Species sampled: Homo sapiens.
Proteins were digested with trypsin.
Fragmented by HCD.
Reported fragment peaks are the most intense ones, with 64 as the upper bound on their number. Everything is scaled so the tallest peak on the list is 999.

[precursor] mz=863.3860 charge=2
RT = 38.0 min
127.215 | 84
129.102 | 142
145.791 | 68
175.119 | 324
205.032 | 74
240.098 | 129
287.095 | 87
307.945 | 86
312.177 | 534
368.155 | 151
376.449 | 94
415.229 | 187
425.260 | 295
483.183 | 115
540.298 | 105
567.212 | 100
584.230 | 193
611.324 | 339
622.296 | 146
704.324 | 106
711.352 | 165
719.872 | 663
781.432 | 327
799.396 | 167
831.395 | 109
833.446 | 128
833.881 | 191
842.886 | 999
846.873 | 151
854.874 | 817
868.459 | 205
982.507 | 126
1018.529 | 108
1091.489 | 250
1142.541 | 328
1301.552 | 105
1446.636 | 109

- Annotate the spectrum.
  175.119	y1
312.177	y2
425.260	y3
611.324	y5
781.432	y7
868.459	y8
982.507	y9
1142.541	y10
622.296	y11++
240.098	b2
368.155	b3
483.183	b4
584.230	b5
854.874	prec-NH3++

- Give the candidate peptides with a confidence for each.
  {"(-17.03)-QQQDTC(+57.02)NSGIADIHR": 0.99}

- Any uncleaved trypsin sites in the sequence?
  Missed cleavages: none.

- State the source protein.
  Protein TASOR (TASOR, Q9UK61), residues 756 to 770.